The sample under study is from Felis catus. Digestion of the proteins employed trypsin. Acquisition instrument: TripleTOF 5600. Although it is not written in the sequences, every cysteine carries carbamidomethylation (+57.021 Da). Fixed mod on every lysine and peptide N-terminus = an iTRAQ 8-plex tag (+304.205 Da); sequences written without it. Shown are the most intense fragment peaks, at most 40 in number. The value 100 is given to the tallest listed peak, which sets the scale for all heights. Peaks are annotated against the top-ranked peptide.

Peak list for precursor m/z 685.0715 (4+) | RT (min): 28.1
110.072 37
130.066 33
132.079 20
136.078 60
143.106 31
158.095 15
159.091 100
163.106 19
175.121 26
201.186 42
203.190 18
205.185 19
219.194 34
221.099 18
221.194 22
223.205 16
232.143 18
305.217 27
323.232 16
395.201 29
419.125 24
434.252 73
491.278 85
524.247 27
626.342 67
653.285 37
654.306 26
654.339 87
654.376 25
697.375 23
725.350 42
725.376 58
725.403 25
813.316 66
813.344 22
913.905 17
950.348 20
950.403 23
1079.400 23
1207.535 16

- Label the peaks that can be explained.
  175.12	y1 +R
232.14	y2 +G
395.20	y3 +Y
524.25	y4 +E
653.29	y5 +E
813.32	y6 +C
1079.40	y8 +EH
913.91	y12²⁺
434.25	b1 +E
491.28	b2 +G
654.34	b3 +Y
725.38	b4 +A
158.10	y1-NH3
626.34	a3
697.38	a4
419.13	internal CEE
110.07	imm(H)
136.08	imm(Y)
159.09	imm(W)

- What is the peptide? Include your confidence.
  EGYAWAEDKEHCEEYGR (0.99)